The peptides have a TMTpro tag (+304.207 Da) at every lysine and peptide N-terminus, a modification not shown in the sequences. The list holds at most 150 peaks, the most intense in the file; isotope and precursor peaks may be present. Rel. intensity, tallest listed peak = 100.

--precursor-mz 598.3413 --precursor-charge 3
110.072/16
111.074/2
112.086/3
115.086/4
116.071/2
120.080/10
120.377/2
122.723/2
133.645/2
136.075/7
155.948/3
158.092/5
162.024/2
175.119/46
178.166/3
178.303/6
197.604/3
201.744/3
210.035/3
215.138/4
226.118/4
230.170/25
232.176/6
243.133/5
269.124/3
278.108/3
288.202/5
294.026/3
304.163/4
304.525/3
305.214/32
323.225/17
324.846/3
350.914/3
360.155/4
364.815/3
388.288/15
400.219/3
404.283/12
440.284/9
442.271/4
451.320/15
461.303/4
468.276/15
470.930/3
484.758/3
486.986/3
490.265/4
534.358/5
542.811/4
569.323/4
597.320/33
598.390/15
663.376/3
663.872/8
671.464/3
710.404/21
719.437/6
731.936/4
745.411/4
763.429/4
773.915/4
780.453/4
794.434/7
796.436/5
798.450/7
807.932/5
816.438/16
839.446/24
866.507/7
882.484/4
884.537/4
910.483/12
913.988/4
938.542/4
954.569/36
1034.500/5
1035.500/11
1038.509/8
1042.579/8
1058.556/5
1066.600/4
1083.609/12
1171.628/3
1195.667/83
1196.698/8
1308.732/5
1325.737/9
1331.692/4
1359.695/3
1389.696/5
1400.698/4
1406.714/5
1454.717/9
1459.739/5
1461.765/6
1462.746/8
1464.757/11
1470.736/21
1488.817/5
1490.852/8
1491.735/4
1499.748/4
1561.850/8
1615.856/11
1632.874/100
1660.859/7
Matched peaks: 175.119 [y(1) +R], 304.163 [y(2) +E], 442.271 [y(4)++ +FK], 954.569 [y(5) +A], 1083.609 [y(6) +E], 1196.698 [y(7) +L], 1325.737 [y(8) +E], 663.376 [y(8)++], 468.276 [b(1) +Y], 710.404 [b(3) +EL], 839.446 [b(4) +E], 910.483 [b(5) +A], 158.092 [y(1)-NH3], 719.437 [y(3)-NH3], 866.507 [y(4)-NH3], 440.284 [a(1)], 569.323 [a(2)], 882.484 [a(5)], 780.453 [EAFK internal], 112.086 [immonium R-NH3], 120.080 [immonium F], 136.075 [immonium Y], 305.214 [cleaved tag]
Ranking:
1. YELEAFKER (near certain)
Modifications: only the fixed ones | Formula: C70[13C]14H131N15[15N]4O23 | Explained intensity: 29% | Protein: Hsp90 co-chaperone Cdc37 (Cdc37, Q61081) | Protein positions: 255-263 | Protein's organism: Mus musculus | Residues the ladder does not order: F6-K7

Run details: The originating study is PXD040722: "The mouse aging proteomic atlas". Source organism: Mus musculus. Experimental condition: strain: C57BL/6J; genotype: wild type; mixed in run: ages 6, 15, 24 and 30 months. The protein sample was treated with trypsin for digestion. Source instrument: Orbitrap Fusion Lumos.